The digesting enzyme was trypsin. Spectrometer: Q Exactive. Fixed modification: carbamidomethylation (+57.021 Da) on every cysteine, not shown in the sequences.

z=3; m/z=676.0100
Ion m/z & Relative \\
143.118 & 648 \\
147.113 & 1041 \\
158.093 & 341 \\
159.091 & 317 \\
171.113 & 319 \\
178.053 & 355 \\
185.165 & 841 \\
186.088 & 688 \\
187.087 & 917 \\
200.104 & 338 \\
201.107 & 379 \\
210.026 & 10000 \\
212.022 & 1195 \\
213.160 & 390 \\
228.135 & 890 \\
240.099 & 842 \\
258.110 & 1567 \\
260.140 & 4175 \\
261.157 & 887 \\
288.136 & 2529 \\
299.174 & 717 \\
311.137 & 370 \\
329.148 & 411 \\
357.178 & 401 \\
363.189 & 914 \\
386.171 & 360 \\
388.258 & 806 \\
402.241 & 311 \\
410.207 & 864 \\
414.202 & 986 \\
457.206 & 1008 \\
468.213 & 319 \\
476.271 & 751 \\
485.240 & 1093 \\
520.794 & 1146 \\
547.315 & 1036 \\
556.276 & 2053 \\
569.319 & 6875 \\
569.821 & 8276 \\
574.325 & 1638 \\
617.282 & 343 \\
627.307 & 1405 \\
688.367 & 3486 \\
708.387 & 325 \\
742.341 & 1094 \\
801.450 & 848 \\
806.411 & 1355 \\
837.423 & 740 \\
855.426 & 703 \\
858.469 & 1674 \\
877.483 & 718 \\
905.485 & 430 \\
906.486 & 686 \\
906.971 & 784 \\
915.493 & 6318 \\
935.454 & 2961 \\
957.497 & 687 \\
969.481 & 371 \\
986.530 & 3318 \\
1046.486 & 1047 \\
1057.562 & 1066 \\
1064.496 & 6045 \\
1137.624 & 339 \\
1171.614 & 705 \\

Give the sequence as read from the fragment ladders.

Neutral precursor mass: 2025.008 Da, from m/z 676.0100 at charge 3+.

y series, reading in from the C-terminus, initial value water plus a proton (19.018):
y1 147.113: +128.095 = K
y3 388.258: +241.145 = a gap that may be L/I + Q (this step gives no order)
y 574.325: +186.067 = a gap that may be W, or A + D, or E + G (this step gives no order)
y 688.367: +114.042 = N
y 801.450: +113.083 = L/I
y 858.469: +57.019 = G
y 915.493: +57.024 = G
y 986.530: +71.037 = A
y 1057.562: +71.032 = A
y 1171.614: +114.052 = N
Delta mass, final y ion to intact peptide (MH+): 854.40 = a gap of unknown composition

Start at 1.007 (a proton) and follow the b series from the N-terminus:
b 258.110: +257.103 = a gap that may be A + W, or C(+57.02) + P, or E + Q (this step gives no order)
b 386.171: +128.061 = Q
b 457.206: +71.035 = A
b 556.276: +99.070 = V
b 627.307: +71.031 = A
b 742.341: +115.034 = D
b 855.426: +113.085 = L/I

Together the steps give <257.103>QAVADLNAAGGLN<186.067><241.145>K, with each open stretch written as its mass. I and L are not distinguished.

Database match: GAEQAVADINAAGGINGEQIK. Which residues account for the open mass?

GAE weighs 257.101, for the gap of 257.103.
GE weighs 186.064, for the gap of 186.067.
QI weighs 241.143, for the gap of 241.145.
Calculated mass 2025.013 Da; observed 2025.008 Da.

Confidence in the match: 99%
Peaks accounted for: 147.11 y1; 186.09 internal AGG; 200.10 internal AAG; 228.14 internal GGI; 240.10 b3-H2O; 258.11 b3; 299.17 internal QAV; 311.14 internal AEQ-H2O; 329.15 internal AEQ; 357.18 internal AVAD; 386.17 b4; 388.26 y3; 414.20 internal ADIN; 457.21 b5; 556.28 b6; 574.33 y5; 627.31 b7; 688.37 y6; 742.34 b8; 801.45 y7; 837.42 b9-H2O; 855.43 b9; 858.47 y8; 915.49 y9; 986.53 y10; 1057.56 y11; 1171.61 y12
Probable second peptide in the scan: TWEEMQALTDK, 2+, precursor 676.31. Ions: 288.14 b2; 363.19 y3; 476.27 y4; 547.32 y5; 806.41 y7; 935.45 y8; 1064.50 y9